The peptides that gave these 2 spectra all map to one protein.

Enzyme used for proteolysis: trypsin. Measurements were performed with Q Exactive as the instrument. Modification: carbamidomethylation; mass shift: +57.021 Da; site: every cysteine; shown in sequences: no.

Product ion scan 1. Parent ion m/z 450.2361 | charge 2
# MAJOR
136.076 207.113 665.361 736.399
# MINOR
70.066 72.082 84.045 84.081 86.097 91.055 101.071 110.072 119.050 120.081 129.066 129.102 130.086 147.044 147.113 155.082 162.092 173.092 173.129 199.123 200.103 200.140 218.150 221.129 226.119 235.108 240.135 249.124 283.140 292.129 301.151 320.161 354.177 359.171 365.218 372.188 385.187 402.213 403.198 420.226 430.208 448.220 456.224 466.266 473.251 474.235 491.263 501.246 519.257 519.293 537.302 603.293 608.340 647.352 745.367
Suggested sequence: YAGAATFAK
ID confidence: 99%
Peak assignments: 136.076 immonium Y, 207.113 a2, 665.361 y7, 736.399 y8, 365.218 y3, 235.108 b2, 466.266 y4, 218.150 y2, 129.102 y1-H2O, 537.302 y5, 147.113 y1, 84.081 immonium K-NH3, 292.129 b3, 301.151 int(GAAT), 200.103 int(AGA), 130.086 y1-NH3, 101.071 int(AG-CO), 120.081 immonium F, 608.340 y6, 249.124 int(TF), 129.066 int(AG), 200.140 y2-H2O, 320.161 int(ATF), 647.352 y7-H2O, 155.082 int(AT-H2O), 221.129 int(TF-CO), 519.293 y5-H2O, 173.092 int(AT)

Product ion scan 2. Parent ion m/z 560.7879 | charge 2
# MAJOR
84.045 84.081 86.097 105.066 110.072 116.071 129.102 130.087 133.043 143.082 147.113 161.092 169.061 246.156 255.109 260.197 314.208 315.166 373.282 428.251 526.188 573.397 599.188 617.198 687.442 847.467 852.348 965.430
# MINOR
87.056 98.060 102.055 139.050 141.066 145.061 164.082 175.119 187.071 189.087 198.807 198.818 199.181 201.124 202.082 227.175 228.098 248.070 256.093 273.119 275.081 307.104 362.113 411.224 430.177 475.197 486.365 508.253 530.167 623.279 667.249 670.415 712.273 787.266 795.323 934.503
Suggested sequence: EGSCNSILIK
ID confidence: 99%
Peak assignments: 147.113 y1, 687.442 y6, 130.087 y1-NH3, 573.397 y5, 260.197 y2, 373.282 y3, 86.097 immonium L/I, 847.467 y7, 84.081 immonium K-NH3, 133.043 immonium C(cam), 617.198 b6-H2O, 129.102 y1-H2O, 315.166 int(NSI), 84.045 immonium E-H2O, 428.251 int(NSIL), 314.208 int(SIL), 169.061 b2-H2O, 530.167 b5-H2O, 102.055 a1, 670.415 y6-NH3, 486.365 y4, 256.093 b3-H2O, 934.503 y8, 475.197 int(CNSI), 187.071 b2, 362.113 int(SCN), 87.056 immonium N

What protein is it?
Enolase (eno, A0AAE6M6D2, Treponema phagedenis).

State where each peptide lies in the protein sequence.
EGSCNSILIK (332-341), YAGAATFAK (421-429).

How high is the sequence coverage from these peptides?
19 of 432 residues, which is 4%.